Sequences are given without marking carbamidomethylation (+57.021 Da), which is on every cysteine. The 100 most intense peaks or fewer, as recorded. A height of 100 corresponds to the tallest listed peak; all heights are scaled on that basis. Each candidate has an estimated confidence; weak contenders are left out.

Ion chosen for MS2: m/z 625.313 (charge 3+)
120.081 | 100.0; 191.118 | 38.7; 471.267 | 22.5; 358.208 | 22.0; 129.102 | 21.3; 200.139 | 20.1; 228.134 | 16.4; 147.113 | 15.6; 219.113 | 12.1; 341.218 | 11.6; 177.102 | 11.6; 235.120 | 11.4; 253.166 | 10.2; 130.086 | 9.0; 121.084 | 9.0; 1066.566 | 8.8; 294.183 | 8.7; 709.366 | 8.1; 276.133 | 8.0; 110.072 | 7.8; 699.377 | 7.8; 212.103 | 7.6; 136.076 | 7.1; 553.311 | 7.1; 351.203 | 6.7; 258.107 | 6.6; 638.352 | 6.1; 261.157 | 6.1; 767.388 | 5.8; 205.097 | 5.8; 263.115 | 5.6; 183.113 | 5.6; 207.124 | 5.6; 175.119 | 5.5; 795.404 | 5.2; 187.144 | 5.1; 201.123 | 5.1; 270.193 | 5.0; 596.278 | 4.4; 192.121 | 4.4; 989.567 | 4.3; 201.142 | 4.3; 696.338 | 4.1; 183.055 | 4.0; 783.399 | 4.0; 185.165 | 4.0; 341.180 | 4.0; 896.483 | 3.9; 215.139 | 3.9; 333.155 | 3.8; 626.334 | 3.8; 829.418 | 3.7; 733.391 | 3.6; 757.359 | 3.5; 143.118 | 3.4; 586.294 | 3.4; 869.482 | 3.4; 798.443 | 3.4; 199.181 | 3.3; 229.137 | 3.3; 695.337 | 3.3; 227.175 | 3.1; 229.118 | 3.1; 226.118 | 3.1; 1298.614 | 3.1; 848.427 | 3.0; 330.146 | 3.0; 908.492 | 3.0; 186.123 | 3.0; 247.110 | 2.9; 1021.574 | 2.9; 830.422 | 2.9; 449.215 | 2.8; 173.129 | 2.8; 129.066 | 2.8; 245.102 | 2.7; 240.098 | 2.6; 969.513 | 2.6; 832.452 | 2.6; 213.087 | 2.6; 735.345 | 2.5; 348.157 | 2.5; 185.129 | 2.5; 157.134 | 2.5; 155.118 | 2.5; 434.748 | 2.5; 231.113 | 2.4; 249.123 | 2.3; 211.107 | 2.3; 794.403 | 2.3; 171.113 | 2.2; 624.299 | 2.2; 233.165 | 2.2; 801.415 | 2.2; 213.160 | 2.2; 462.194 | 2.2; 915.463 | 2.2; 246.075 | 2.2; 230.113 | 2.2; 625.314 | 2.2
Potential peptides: {"AFGFQEQPHVDFLPNK": 0.99}
Mods: none; Elemental formula: C88H124N22O24; Bond coverage: 9 of 15; Measured neutral mass: 1872.917 Da; Order not fixed by the main ion series: A1-F2, F4-Q7, D11-L13
Interpreted peaks:
147.113: y1
261.157: y2
358.208: y3
733.391: y6
832.452: y7
969.513: y8
1066.566: y9
219.113: b2
276.133: b3
129.102: y1-H2O
130.086: y1-NH3
341.180: y3-NH3
191.118: a2
625.314: prec+++
333.155: int(GFQ)
449.215: int(PHVD)
709.366: int(PHVDFL)
110.072: Imm-H
120.081: Imm-F
121.084: Imm-F isotope
192.121: a2 isotope

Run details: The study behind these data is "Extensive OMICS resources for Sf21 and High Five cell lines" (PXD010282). Organisms in this study: Spodoptera frugiperda and Trichoplusia ni. Experimental condition: strain: Sf21; material: cells; extract: tryptic peptides, high pH reversed-phase prefractionated; method: MaxQuant Andromeda peak list, HCD FTMS. Protease: trypsin. Where isotope peaks gave a fragment's charge, it was converted to its singly charged m/z.